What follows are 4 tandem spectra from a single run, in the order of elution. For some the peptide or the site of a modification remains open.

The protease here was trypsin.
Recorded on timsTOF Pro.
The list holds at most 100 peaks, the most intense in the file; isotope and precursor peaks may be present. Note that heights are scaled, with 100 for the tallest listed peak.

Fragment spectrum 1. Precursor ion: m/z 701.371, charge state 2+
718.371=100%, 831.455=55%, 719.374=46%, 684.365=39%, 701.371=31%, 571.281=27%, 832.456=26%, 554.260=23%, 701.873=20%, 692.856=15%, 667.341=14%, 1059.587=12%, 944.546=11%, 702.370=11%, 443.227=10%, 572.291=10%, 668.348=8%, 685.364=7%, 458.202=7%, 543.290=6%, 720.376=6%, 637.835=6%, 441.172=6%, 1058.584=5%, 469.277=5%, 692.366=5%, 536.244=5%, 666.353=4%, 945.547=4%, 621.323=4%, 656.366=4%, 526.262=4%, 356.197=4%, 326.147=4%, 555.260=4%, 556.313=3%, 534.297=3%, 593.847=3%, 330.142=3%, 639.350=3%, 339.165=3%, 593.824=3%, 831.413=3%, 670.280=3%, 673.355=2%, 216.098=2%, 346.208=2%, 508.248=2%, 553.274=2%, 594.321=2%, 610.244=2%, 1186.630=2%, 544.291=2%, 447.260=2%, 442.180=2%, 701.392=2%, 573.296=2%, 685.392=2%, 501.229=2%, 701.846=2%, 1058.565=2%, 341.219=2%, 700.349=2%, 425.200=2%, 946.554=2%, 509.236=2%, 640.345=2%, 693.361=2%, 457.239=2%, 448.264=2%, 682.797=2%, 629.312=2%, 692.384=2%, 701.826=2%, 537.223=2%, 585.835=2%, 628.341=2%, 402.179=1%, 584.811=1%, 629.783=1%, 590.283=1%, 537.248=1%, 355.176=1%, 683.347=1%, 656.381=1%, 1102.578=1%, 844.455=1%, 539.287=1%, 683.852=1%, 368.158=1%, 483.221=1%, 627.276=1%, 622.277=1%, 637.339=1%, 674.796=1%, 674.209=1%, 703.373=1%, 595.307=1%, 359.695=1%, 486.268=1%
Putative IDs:
1. [Carbamidomethyl]-AASGNIIPSSTGAAK [0.50]
2. anything else [0.50]
Measured neutral mass: 1400.727 Da
Marked peaks:
y4 346.208
y5 447.260
y6 534.297
y7 621.323
y8 718.371
y8^2 359.695
y9 831.455
y10 944.546
y11 1058.584
y14^2 637.339
b5 458.202
b6 571.281
b7 684.365
y14-18^2 628.341
b4-18 326.147
b5-17 441.172
b6-18 553.274
b6-17 554.260
b7-18 666.353
b7-17 667.341
a6 543.290
precursor-18^2 692.366
precursor-17^2 692.856
precursor^2 701.371
int ASG 216.098
int ASGN 330.142
int NII 341.219
int PSSTGA 501.229
b5-17+i 442.180
a6+i 544.291
b6-17+i 555.260
b7-17+i 668.348
b7+i 685.364
precursor-17^2+i 693.361
y8+i 719.374
y8+2i 720.376
y9+i 832.456
y10+i 945.547
y10+2i 946.554

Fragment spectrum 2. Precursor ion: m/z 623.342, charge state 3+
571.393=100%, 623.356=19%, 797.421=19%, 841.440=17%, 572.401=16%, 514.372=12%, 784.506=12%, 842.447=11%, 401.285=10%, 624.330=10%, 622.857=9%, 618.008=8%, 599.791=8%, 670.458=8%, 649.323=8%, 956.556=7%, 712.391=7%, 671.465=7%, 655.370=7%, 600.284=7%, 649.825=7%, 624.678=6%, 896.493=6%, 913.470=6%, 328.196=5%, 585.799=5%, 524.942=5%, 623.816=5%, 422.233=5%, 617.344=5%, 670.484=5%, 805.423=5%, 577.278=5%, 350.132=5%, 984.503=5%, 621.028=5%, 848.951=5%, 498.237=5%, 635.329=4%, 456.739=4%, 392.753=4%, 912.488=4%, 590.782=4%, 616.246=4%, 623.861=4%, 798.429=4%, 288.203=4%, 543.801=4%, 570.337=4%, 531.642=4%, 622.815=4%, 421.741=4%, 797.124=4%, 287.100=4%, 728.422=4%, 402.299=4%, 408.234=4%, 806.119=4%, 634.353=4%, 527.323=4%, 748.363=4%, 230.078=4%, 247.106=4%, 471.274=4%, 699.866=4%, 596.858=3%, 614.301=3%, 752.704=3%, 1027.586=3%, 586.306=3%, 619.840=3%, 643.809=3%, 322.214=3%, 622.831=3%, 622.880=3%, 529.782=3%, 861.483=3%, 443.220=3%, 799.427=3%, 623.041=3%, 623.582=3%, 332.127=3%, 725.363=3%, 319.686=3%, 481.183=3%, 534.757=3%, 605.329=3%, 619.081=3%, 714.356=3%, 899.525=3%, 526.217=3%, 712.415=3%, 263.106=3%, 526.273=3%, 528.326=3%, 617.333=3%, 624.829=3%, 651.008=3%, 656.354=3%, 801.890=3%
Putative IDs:
1. [Carbamidomethyl]-KLLDQGEAGDNVGLLLR [0.25]
2. K[Carbamidomethyl]LLDQGEAGDNVGLLLR [0.15]
3. KLLD[Carbamidomethyl]QGEAGDNVGLLLR [0.10]
4. anything else [0.50]
Localization is not certain.
Measured neutral mass: 1867.004 Da
Marked peaks (first sequence):
y2 288.203
y3 401.285
y4 514.372
y5 571.393
y6 670.458
y7 784.506
y7^2 392.753
y8 899.525
y9 956.556
y10 1027.586
b4 527.323
b5 655.370
b5^2 328.196
b6 712.391
b7 841.440
b8 912.488
b8^2 456.739
b11^2 599.791
b12^2 649.323
b11-18^2 590.782
b14-18^2 725.363
precursor-18^3 617.344
int DN 230.078
int GDN 287.100
y5+i 572.401
b12^2+i 649.825
b7+i 842.447

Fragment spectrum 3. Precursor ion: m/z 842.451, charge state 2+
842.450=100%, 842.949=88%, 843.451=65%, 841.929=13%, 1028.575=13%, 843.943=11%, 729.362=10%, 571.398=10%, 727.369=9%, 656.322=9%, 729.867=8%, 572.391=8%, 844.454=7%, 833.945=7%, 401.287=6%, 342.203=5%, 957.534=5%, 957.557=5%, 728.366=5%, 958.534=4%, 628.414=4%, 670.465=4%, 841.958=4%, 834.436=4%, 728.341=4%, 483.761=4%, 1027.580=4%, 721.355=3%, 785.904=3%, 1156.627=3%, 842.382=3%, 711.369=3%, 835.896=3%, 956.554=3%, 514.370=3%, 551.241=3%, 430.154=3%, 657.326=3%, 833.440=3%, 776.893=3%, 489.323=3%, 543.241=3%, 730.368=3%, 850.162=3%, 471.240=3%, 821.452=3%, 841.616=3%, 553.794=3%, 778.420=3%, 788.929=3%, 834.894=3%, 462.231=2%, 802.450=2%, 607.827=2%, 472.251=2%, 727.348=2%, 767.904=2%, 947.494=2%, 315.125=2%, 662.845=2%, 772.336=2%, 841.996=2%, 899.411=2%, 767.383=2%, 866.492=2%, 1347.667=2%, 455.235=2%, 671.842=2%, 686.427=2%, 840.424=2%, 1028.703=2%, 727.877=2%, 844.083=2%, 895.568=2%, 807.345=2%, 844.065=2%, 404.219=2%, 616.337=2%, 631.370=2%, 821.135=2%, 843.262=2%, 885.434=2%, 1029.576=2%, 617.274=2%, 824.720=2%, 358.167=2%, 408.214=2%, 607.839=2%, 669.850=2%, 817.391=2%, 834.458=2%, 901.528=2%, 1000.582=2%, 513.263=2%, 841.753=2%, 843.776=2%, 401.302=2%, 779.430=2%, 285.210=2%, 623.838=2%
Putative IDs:
1. LLDQGEAGDN[Deamidated]VGLLLR [0.95]
Chemical formula: C72H122N20O26; Calculated monoisotopic mass: 1682.8839 Da; Explained intensity: 65%; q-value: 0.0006; Measured neutral mass: 1682.887 Da
Marked peaks:
y3 401.287
y4 514.370
y5 571.398
y6 670.465
y9 957.534
y10 1028.575
y12^2 607.827
y13^2 671.842
y14^2 729.362
y15^2 785.904
b3 342.203
b6 656.322
b7 727.369
b9 899.411
y13-18^2 662.845
y15-18^2 776.893
precursor-18^2 833.440
precursor-17^2 833.945
precursor^2 842.450
int DQGE 430.154
b6+i 657.326
b7+i 728.366
y14^2+i 729.867
y14^2+2i 730.368
precursor^2+i 842.949
precursor^2+2i 843.451
y9+i 958.534
y10+i 1029.576

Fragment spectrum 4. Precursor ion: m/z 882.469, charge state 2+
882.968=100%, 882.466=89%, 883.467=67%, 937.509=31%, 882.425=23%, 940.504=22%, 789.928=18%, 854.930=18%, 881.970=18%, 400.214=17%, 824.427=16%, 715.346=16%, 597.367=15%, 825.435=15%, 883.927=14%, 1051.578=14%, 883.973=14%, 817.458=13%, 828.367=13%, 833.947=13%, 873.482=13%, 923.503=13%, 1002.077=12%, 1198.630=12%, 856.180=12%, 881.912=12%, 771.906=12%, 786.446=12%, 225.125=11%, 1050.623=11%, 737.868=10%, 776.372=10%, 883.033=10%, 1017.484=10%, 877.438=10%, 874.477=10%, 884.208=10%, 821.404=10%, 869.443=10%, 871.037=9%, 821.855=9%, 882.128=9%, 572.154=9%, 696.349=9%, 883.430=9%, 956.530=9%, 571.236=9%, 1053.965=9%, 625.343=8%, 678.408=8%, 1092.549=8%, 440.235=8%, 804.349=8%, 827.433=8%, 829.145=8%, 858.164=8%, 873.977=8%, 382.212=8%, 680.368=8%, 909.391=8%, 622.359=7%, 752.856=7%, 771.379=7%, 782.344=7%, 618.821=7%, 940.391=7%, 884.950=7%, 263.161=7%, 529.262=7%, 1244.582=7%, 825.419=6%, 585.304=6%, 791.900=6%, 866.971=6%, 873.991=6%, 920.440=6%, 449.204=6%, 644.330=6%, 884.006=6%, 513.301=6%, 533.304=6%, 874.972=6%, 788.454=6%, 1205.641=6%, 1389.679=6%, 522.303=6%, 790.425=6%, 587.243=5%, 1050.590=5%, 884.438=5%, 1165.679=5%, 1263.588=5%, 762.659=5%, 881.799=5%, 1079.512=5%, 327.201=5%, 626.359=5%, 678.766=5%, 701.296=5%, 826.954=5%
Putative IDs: unknown
Measured neutral mass: 1762.923 Da